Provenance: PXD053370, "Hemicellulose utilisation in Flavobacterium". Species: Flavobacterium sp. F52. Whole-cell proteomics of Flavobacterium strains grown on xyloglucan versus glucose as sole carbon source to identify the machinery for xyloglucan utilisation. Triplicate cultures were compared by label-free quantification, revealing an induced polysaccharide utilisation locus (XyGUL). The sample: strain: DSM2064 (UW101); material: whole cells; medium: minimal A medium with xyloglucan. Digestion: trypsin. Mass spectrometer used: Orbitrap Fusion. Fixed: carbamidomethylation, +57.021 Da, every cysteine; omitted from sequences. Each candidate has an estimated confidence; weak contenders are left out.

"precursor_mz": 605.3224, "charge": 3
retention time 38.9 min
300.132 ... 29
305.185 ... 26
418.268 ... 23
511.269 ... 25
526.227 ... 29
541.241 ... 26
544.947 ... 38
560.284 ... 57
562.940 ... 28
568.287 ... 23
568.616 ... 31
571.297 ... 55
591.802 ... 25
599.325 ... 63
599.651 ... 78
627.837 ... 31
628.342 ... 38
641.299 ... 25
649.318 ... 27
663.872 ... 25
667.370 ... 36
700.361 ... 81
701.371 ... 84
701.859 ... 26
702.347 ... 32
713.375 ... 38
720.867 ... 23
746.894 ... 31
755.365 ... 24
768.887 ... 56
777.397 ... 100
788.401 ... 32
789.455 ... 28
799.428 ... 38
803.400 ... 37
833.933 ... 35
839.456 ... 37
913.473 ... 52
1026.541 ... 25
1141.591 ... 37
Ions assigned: [(305.185, "y3+"), (418.268, "y4+"), (591.802, "b10++"), (599.325, "precursor-H2O+++"), (599.651, "precursor-NH3+++"), (649.318, "b11++"), (746.894, "b13-NH3++")]
Peptide: HTLLTFHNAFDVITGK (0.90)
Theoretical neutral mass: 1812.9523 Da; Precursor mass error: -3.8 ppm; Bond coverage: 4 of 15; Order not shown by the fragments: H1-F10, T14-K16